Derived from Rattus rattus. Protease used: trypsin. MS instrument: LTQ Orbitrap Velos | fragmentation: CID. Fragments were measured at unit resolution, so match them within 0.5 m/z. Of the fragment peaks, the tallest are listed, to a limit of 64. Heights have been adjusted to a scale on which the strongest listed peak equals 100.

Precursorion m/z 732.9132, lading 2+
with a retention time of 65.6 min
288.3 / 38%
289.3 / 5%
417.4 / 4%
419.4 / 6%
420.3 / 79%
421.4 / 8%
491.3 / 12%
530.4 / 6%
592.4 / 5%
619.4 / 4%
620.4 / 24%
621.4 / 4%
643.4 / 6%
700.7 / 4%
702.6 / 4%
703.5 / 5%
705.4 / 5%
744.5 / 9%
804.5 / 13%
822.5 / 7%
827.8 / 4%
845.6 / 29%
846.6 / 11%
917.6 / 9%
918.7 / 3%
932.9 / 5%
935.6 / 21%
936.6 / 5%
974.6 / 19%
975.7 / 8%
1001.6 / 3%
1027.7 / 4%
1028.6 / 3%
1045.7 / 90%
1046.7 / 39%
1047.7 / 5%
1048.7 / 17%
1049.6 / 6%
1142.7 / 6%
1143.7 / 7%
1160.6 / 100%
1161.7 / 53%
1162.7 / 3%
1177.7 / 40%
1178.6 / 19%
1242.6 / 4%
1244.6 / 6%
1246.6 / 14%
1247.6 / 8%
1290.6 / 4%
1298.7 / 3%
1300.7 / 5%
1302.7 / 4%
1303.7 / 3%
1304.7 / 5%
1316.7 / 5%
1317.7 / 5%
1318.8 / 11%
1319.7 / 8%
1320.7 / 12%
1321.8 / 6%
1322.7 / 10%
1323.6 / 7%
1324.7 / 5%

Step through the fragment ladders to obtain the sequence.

Since the precursor at m/z 732.9132 has charge 2+, its neutral mass is 1463.812 Da.

y ions in order from the C-terminus, measured from water plus a proton (19.018):
y2 288.3: +269.3 = a gap that fits L/I + R (order open)
y3 417.4: +129.1 = E
y4 530.4: +113.0 = L/I
y5 643.4: +113.0 = L/I
y6 744.5: +101.1 = T
y7 845.6: +101.1 = T
y8 974.6: +129.0 = E
y9 1045.7: +71.1 = A
Last y ion to whole peptide (MH+): 419.1 = D with the terminal +304.21

From the N-terminus, the b series, with one proton (1.007) as its origin:
b1 420.3: +419.3 = D with the terminal +304.21
b2 491.3: +71.0 = A
b3 620.4: +129.1 = E
b5 822.5: +202.1 = a gap that fits A + M, or D + S, or T + T (order open)
b6 935.6: +113.1 = L/I
b7 1048.7: +113.1 = L/I
b8 1177.7: +129.0 = E
b9 1290.6: +112.9 = L/I
Gap from the last b ion to MH+ - H2O: 156.2 = R

Calculated mass 1463.814 Da; matched peptide [iTRAQ8plex]-DAETTLLELR. The masses do not tell L from I, so that choice is not read from the ladders.

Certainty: near certain
Annotation:
* 288.3 = y2
* 417.4 = y3
* 420.3 = b1
* 421.4 = b1+i
* 491.3 = b2
* 530.4 = y4
* 592.4 = a3
* 620.4 = b3
* 621.4 = b3+i
* 643.4 = y5
* 703.5 = b4-H2O
* 744.5 = y6
* 804.5 = b5-H2O
* 822.5 = b5
* 845.6 = y7
* 846.6 = y7+i
* 917.6 = b6-H2O
* 918.7 = b6-H2O+i
* 935.6 = b6
* 936.6 = b6+i
* 974.6 = y8
* 975.7 = y8+i
* 1027.7 = y9-H2O
* 1045.7 = y9
* 1046.7 = y9+i
* 1048.7 = b7
* 1049.6 = b7+i
* 1177.7 = b8
* 1178.6 = b8+i
* 1290.6 = b9